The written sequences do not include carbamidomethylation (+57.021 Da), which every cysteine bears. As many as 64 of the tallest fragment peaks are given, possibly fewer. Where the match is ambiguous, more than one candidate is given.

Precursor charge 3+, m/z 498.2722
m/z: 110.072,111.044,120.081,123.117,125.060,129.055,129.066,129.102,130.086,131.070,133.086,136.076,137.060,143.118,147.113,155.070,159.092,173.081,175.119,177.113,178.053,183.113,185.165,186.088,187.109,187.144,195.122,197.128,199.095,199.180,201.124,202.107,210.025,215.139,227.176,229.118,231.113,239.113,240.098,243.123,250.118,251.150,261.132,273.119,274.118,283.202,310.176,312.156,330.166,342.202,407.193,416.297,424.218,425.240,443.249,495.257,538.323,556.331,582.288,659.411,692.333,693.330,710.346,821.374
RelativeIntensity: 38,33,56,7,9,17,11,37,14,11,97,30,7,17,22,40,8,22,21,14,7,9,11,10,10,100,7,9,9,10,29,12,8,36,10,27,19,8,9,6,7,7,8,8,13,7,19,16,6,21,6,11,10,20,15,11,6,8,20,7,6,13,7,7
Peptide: TLLDLVQQSANYK, confident
PTMs: none; Elemental formula: C66H109N17O22; Calculated monoisotopic mass: 1491.7933 Da; Intensity explained: 37%; Bonds covered: 9 of 12; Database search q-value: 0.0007; From protein: NHP2-like protein 1 (snu13, Q5XH16); Species: Xenopus laevis; Stretches of unproven order: T1-L2, L3-D4, V6-Q7
Ion assignments: a2+ (187.144), y1-H2O+ (129.102), b2+ (215.139), imm(Y) (136.076), y1+ (147.113), int(LLD) (342.202), y5+ (582.288), b4-H2O+ (425.240), y2+ (310.176), b4+ (443.249), y1-NH3+ (130.086), y4+ (495.257), y3+ (424.218), b2-H2O+ (197.128), b5+ (556.331), int(SAN) (273.119), y6+ (710.346), y7-NH3+ (821.374), b5-H2O+ (538.323), y6-H2O+ (692.333), y3-NH3+ (407.193)

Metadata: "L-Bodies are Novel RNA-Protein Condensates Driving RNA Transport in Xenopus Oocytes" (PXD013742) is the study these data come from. In terms of species, the sample is from Xenopus laevis. Sample details: material: oocyte lysate, cross-linked, size-exclusion void-volume fractions; time: stage II oocyte. The sample was digested using trypsin. The mass spectrometer used for acquisition was Q Exactive.